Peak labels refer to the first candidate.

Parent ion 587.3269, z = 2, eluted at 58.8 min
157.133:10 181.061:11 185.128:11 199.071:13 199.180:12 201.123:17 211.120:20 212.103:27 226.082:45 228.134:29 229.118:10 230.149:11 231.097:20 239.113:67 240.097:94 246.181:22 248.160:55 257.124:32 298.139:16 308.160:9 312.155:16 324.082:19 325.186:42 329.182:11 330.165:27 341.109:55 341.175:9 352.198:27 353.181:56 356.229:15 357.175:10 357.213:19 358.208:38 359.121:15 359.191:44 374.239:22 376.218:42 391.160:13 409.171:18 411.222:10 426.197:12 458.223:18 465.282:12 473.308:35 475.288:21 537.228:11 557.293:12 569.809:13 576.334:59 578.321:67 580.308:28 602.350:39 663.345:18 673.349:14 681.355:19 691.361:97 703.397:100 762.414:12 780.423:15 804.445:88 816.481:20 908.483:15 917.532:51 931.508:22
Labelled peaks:
y6 691.361
b2-NH3 240.097
y7 804.445
b2-H2O 239.113
precursor-H2O^2+ 578.321
y5 576.334
b3-NH3 353.181
y2 248.160
y8 917.532
y3-NH3 359.191
y3 376.218
y3-H2O 358.208
b2 257.124
int(VQ) 228.134
b5-H2O 580.308
b3-H2O 352.198
int(LDT) 330.165
y4 475.288
b6-H2O 681.355
int(TV) 201.123
int(LDT-H2O) 312.155
b8-H2O 908.483
b7-H2O 780.423
y6-H2O 673.349
b4-H2O 465.282
y2-H2O 230.149
int(TVQ) 329.182
int(LD) 229.118
Top candidate: QQILDTVQTK
Assignment confidence: very high, 99%
Other contenders: -
PTMs: none; Theoretical neutral mass: 1172.6401 Da; Error: -0.7 ppm; Protein: Lipoprotein (SPO3498a, V5UYY2); Protein positions: 54-63; Taxon: Ruegeria pomeroyi; Precursor neutral mass: 1172.639 Da; Order taken from the database: T9-K10
Probably co-isolated: ENDLTEVQVK, charge 2, m/z 587.80; its peaks: y2 246.181, b3 359.121, y3 374.239, y4 473.308, y5 602.350, y6 703.397, y7 816.481, y8 931.508

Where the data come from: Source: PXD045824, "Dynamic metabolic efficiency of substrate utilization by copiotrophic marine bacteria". Species in the dataset: Alteromonas macleodii and Ruegeria pomeroyi DSS-3. Recorded for this sample: strain: DSS-3; material: cells; medium: acetate. For digestion, trypsin was used. Instrument = Orbitrap Fusion.